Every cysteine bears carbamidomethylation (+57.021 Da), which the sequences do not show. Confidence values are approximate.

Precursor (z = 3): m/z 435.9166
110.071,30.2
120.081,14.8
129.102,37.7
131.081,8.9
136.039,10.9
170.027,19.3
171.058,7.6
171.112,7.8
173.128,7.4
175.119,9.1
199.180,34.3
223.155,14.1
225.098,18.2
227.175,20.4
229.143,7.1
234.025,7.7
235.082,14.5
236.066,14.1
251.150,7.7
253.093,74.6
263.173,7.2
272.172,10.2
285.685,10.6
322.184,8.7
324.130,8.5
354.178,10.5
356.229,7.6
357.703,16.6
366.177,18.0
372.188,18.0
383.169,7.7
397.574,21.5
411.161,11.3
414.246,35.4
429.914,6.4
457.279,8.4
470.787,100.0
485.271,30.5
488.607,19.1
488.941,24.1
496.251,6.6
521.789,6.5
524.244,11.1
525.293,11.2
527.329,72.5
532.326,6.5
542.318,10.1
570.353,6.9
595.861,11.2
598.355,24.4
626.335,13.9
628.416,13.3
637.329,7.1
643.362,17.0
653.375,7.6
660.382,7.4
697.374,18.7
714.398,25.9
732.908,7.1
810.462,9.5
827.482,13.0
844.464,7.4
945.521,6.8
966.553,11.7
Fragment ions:
imm H 110.071
y1 175.119
II-CO internal 199.180
HI-CO internal 223.155
a2 225.098
II internal 227.175
b2-H2O 235.082
HI internal 251.150
b2 253.093
y2 272.172
y6++ 322.184
y7++ 357.703
b3 366.177
y11+++ 397.574
y8++ 414.246
precursor-H2O+++ 429.914
y9++ 470.787
y5-NH3 525.293
y10++ 527.329
y5 542.318
y11++ 595.861
y6-NH3 626.335
y6 643.362
precursor++ 653.375
y7-NH3 697.374
y7 714.398
y8-NH3 810.462
y8 827.482
Top hit: DHIIIATGGRPR, very high, 99%
Formula: C56H96N20O16; Error: -2.6 ppm; Stretches of unproven order: G8-R10

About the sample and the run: The material is from Homo sapiens. MS/MS fragmentation: HCD.